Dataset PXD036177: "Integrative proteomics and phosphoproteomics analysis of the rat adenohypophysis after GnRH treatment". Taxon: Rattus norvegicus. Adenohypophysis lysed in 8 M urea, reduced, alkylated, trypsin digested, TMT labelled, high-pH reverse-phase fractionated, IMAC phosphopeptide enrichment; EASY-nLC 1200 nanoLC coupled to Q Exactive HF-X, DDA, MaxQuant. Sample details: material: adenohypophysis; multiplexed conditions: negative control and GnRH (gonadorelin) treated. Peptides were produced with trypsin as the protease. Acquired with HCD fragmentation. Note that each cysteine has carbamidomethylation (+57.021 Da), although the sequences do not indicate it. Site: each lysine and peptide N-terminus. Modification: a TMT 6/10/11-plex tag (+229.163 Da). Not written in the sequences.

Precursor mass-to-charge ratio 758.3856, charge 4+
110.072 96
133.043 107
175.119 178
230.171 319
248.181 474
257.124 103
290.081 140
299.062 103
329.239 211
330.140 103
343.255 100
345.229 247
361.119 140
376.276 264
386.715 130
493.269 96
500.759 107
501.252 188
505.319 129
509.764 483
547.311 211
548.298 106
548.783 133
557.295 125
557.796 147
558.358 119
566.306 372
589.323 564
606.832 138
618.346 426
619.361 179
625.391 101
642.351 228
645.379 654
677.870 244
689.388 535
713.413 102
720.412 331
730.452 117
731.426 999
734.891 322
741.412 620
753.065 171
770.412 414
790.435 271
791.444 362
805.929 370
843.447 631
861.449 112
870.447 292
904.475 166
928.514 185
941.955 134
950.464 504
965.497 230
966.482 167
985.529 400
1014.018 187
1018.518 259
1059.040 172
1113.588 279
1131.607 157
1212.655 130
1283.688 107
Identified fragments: y1 at 376.276; y2 at 505.319; y4 at 720.412; y5 at 791.444; y6 at 928.514; y7 at 985.529; y7^2 at 493.269; y8 at 1113.588; y8^2 at 557.295; y9 at 1212.655; y9^2 at 606.832; y10 at 1283.688; y10^2 at 642.351; y11^2 at 677.870; y12^2 at 734.891; y13^2 at 770.412; y14^2 at 805.929; y15^2 at 870.447; y16^2 at 950.464; b3 at 547.311; b4 at 618.346; b5 at 689.388; b6 at 790.435; b7 at 904.475; b8 at 1018.518; b9 at 1131.607; y8-H2O^2 at 548.298; y8-NH3^2 at 548.783; y15-H2O^2 at 861.449; y16-NH3^2 at 941.955; b5-CH4SO at 625.391; internal-AAN at 257.124; internal-CE at 290.081; internal-TNN at 330.140; internal-CEA at 361.119; imm(H) at 110.072; imm(C(cam)) at 133.043; intact tag at 230.171; y8^2+i at 557.796
ID: M[+15.9949]VAAATNNLCEAANAAVQGHASQEK (0.99)
Modifications: oxidation on M1
Monoisotopic mass: 3029.5064 Da
Precursor error: +2.3 ppm
Backbone bonds with an ion: 21 of 24
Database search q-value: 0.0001
Precursor neutral mass: 3029.513 Da